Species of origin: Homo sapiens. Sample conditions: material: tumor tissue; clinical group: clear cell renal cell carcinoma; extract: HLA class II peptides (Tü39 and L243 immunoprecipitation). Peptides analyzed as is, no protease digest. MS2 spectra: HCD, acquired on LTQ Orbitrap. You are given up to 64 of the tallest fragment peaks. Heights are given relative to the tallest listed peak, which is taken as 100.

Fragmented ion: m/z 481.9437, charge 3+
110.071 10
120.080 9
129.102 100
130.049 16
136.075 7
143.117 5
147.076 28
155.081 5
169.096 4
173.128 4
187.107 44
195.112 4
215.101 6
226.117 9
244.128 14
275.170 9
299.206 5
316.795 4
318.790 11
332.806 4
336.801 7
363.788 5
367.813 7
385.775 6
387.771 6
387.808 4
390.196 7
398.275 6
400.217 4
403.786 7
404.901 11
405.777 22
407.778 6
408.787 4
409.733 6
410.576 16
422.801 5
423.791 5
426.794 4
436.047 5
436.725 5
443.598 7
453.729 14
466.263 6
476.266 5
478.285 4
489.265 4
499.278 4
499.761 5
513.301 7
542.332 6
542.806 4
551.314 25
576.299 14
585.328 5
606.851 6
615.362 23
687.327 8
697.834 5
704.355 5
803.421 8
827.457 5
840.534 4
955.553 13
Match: DVKGIKVQSVDKQ
ID confidence: 99%
Not ruled out: none found
Modifications: none | Monoisotopic mass: 1442.8093 Da | Mass error: -0.0 ppm | Cleavages seen: 12 of 12 | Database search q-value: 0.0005 | Observed mass: 1442.809 Da | Residues whose order the peaks leave open: none
Ion assignments:
110.071 10 ?
120.080 9 ?
129.102 100 ?
130.049 16 y1-NH3
136.075 7 ?
143.117 5 ?
147.076 28 y1
155.081 5 ?
169.096 4 ?
173.128 4 ?
187.107 44 a2
195.112 4 ?
215.101 6 b2
226.117 9 ?
244.128 14 ?
275.170 9 y2
299.206 5 internal KGI
316.795 4 ?
318.790 11 ?
332.806 4 ?
336.801 7 ?
363.788 5 ?
367.813 7 ?
385.775 6 ?
387.771 6 ?
387.808 4 ?
390.196 7 y3
398.275 6 internal VKGI
400.217 4 b4
403.786 7 ?
404.901 11 ?
405.777 22 ?
407.778 6 ?
408.787 4 ?
409.733 6 ?
410.576 16 y11(3+)
422.801 5 ?
423.791 5 ?
426.794 4 ?
436.047 5 ?
436.725 5 ?
443.598 7 y12(3+)
453.729 14 ?
466.263 6 y8(2+)
476.266 5 precursor-NH3(3+)
478.285 4 b9(2+)
489.265 4 y4
499.278 4 ?
499.761 5 ?
513.301 7 b5
542.332 6 ?
542.806 4 y10-NH3(2+)
551.314 25 y10(2+)
576.299 14 y5
585.328 5 b11(2+)
606.851 6 y11-NH3(2+)
615.362 23 y11(2+)
687.327 8 y6-NH3
697.834 5 ?
704.355 5 y6
803.421 8 y7
827.457 5 ?
840.534 4 ?
955.553 13 b9